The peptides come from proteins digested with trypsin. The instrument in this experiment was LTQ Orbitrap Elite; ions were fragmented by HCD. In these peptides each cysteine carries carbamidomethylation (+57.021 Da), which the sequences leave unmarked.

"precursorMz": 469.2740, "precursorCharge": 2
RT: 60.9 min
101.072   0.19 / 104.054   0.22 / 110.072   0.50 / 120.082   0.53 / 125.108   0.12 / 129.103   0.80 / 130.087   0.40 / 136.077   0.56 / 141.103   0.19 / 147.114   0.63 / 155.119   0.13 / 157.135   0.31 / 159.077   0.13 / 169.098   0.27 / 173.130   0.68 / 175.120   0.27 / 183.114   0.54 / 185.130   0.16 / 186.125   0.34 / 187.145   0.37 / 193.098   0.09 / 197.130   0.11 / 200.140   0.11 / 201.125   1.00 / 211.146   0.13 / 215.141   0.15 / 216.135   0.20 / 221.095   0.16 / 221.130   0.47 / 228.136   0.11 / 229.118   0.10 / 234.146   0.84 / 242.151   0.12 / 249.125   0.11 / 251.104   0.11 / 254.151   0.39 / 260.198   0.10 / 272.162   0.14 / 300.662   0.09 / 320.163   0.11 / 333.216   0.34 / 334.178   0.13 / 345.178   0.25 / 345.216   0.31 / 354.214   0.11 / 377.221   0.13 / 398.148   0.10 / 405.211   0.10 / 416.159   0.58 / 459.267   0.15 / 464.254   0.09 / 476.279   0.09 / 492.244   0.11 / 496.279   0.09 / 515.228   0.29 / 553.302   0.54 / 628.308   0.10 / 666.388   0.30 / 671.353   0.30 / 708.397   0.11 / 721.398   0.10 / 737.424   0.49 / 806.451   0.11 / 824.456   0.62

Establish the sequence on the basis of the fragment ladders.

For the precursor at m/z 469.2740 in charge state 2+, the neutral mass is 936.533 Da.

y series, read from the C-terminus, starting from water plus a proton (19.018):
y1 147.114: +128.096 = K
y2 234.146: +87.032 = S
y3 333.216: +99.070 = V
y4 496.279: +163.063 = Y
y5 553.302: +57.023 = G
y6 666.388: +113.086 = L/I
y7 737.424: +71.036 = A
y8 824.456: +87.032 = S
The gap from the last y ion to the whole peptide (MH+) is 113.08, which corresponds to L/I

b ions: N-terminus first, starting mass one proton (1.007):
b2 201.125: +200.118 = a gap that could be L/I + S, or T + V
b3 272.162: +71.037 = A

This spectrum was matched to LSALGYVSK, which has a computed mass of 936.528 Da. These steps cannot tell L from I.

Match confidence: confident, 99%
What each peak is:
- b2, 201.125
- y2, 234.146
- y1-H2O, 129.103
- a2, 173.130
- y1, 147.114
- y8, 824.456
- imm. Y, 136.077
- b2-H2O, 183.114
- y5, 553.302
- y7, 737.424
- y1-NH3, 130.087
- b3-H2O, 254.151
- y3, 333.216
- int. AL-CO, 157.135
- y6, 666.388
- y2-H2O, 216.135
- int. AL, 185.130
- int. GY, 221.095
- b3, 272.162
- int. SA, 159.077
- int. LGY, 334.178
- int. ALG, 242.151
- int. GYV, 320.163
- y8-H2O, 806.451
- int. GY-CO, 193.098
- y4, 496.279